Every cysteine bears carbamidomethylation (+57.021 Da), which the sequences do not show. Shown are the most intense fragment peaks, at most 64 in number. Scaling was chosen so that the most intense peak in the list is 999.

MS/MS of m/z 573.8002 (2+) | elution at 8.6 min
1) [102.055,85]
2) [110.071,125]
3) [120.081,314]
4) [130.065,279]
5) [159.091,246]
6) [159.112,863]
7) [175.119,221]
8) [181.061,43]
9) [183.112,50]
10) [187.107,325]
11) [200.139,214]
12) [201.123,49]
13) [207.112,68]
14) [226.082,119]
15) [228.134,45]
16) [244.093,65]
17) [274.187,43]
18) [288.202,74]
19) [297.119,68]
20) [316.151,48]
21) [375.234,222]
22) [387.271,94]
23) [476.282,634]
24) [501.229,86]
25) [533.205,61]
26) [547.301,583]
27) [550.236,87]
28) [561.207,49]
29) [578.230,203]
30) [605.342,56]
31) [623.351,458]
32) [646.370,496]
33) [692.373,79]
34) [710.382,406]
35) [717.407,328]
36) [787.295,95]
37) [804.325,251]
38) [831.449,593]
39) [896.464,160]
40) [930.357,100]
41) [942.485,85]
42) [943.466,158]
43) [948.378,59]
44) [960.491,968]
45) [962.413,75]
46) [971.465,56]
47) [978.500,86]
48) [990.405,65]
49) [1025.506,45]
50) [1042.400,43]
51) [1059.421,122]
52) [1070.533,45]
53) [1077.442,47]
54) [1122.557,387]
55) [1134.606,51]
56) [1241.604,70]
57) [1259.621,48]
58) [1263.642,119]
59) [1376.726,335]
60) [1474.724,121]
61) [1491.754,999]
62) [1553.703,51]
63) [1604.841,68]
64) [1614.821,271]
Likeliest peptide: SVENAVCVLR
Certainty: almost certain, 99%
Modified residues: only the fixed ones; Monoisotopic mass: 1145.5863 Da; Matched intensity: 39%; Bonds covered: 8 of 9; Observed mass: 1145.586 Da; Residues whose order the peaks leave open: S1-V2
Fragment ions:
imm(E): 102.06
a2+: 159.11
y1+: 175.12
b2+: 187.11
y2+: 288.20
b3+: 316.15
y3+: 387.27
b5+: 501.23
y4+: 547.30
y5+: 646.37
y6+: 717.41
y7+: 831.45
y8-H2O+: 942.49
y8-NH3+: 943.47
y8+: 960.49

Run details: Conditions of this sample: material: cells. Proteins were cut into peptides with trypsin. MS used: Orbitrap Fusion Lumos.